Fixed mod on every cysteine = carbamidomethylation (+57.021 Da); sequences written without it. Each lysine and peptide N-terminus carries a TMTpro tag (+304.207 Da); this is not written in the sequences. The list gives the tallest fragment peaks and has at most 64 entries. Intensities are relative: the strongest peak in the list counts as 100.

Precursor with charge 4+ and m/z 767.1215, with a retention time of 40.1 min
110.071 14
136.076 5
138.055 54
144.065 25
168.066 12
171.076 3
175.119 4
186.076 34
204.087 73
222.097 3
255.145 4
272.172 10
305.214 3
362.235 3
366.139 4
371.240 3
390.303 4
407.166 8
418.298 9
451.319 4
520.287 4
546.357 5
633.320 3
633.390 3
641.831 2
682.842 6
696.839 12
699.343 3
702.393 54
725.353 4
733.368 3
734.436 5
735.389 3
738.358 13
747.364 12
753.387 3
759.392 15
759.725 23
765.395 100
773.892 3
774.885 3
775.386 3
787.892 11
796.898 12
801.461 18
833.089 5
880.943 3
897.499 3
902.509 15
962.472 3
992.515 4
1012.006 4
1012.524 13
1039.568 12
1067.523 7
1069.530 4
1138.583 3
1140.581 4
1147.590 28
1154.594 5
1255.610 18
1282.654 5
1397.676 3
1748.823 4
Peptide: IQSTYDQDHTVPAYVPR + O-linked sugar of composition HexNAc3Hex1 (+771.291 Da) (site open)
Assignment confidence: 90%
Next best: none
Peak assignments:
imm. H 110.07
imm. Y 136.08
HexNAc fragment 138.06
HexNAc fragment 144.07
HexNAc-2H2O 168.07
y1+ 175.12
HexNAc-H2O 186.08
HexNAc 204.09
y2-NH3+ 255.15
y2+ 272.17
intact tag 305.21
HexHexNAc 366.14
y3+ 371.24
a1+ 390.30
b1+ 418.30
y9++ 520.29
b2+ 546.36
y11-NH3++ 633.32
b3+ 633.39
y11++ 641.83
b9++ 696.84
y12++ 699.34
y6+ 702.39
b4+ 734.44
b10-H2O++ 738.36
b10++ 747.36
Y0+++ 765.40
b11-H2O++ 787.89
b11++ 796.90
y7+ 801.46
Y1+++ 833.09
b13++ 880.94
b5+ 897.50
y8+ 902.51
b14++ 962.47
b15++ 1012.01
b6+ 1012.52
y9+ 1039.57
b7+ 1140.58
Y0++ 1147.59
y10+ 1154.59
b8+ 1255.61
y11+ 1282.65
y12+ 1397.68
y15+ 1748.82

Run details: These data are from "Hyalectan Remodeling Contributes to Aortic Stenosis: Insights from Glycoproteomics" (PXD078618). Species of origin: Homo sapiens. Proteins were subjected to digestion with trypsin. How were the spectra acquired? On Orbitrap Ascend, using HCD.